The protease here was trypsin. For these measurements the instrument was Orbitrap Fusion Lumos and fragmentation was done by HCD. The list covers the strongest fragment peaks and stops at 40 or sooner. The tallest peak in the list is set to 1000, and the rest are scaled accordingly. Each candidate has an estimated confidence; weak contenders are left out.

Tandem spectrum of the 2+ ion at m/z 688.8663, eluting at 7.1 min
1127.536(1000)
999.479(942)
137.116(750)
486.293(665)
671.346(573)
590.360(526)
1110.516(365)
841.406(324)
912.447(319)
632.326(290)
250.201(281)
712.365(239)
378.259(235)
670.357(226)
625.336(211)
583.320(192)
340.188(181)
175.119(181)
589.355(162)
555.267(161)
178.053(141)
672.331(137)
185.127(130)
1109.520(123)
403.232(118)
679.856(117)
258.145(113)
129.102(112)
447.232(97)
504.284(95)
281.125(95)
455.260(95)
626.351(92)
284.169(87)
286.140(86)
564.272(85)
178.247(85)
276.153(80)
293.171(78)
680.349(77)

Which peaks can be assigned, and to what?
y1 +R[Label:13C(6)15N(4)]	185.127
y4 +AQA	455.260
y5 +Q	583.320
y6 +E	712.365
y7 +E	841.406
y8 +A	912.447
y9 +S	999.479
y10 +Q	1127.536
y10^2	564.272
y11^2 +K[Label:13C(6)15N(2)]	632.326
b2 +LK[Label:13C(6)15N(2)]	250.201
b3 +Q	378.259
y10-18	1109.520
y10-17	1110.516
y10-18^2	555.267
prec-18^2	679.856
prec-17^2	680.349

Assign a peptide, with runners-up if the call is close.
LK[Label:13C(6)15N(2)]QSAEEQAQAR[Label:13C(6)15N(4)] (99%)